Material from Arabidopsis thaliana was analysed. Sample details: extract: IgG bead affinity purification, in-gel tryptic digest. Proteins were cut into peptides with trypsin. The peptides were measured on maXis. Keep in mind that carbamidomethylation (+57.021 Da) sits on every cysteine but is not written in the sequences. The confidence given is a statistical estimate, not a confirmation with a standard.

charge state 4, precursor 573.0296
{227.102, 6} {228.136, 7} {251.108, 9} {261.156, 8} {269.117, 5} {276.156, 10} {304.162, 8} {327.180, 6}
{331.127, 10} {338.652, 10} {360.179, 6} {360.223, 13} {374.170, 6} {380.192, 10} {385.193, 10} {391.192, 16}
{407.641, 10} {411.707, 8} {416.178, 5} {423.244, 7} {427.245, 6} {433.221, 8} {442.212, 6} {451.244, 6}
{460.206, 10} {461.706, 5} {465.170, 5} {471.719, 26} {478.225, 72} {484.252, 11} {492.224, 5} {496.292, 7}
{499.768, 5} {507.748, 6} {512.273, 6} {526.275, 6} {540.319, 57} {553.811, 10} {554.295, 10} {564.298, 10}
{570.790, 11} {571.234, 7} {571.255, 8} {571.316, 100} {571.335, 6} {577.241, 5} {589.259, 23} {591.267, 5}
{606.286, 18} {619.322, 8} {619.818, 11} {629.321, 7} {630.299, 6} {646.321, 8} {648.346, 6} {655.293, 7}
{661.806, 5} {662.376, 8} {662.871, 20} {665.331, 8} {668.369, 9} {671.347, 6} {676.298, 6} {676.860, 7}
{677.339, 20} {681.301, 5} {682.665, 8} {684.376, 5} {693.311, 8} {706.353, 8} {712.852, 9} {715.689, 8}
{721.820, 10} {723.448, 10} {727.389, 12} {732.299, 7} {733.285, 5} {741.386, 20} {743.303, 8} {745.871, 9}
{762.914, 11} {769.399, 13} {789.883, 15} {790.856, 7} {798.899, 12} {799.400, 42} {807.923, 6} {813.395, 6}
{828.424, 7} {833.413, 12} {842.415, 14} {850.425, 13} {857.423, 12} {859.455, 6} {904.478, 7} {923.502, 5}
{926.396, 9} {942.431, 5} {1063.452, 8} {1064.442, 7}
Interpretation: GSVNNRPFRPGGLEDSQSSER
Probability: 90%
PTMs: none
Molecular formula: C93H149N33O35
Monoisotopic mass: 2288.0894 Da
Mass error: -0.0 ppm
Bonds covered: 9 of 20
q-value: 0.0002
Precursor neutral mass: 2288.089 Da
Stretches of unproven order: G1-S2, N4-L13, E20-R21
Fragment assignments:
m/z 304.162: y2
m/z 391.192: y3
m/z 478.225: y4
m/z 606.286: y5
m/z 693.311: y6
m/z 682.665: y18^3+
m/z 715.689: y19^3+
m/z 676.860: b13^2+
m/z 741.386: b14^2+
m/z 798.899: b15^2+
m/z 842.415: b16^2+
m/z 374.170: y3-NH3
m/z 589.259: y5-NH3
m/z 676.298: y6-NH3
m/z 338.652: y6-NH3^2+
m/z 554.295: b10-H2O^2+
m/z 833.413: b16-H2O^2+
m/z 228.136: int GGL
m/z 331.127: int DSQ
m/z 385.193: int NNR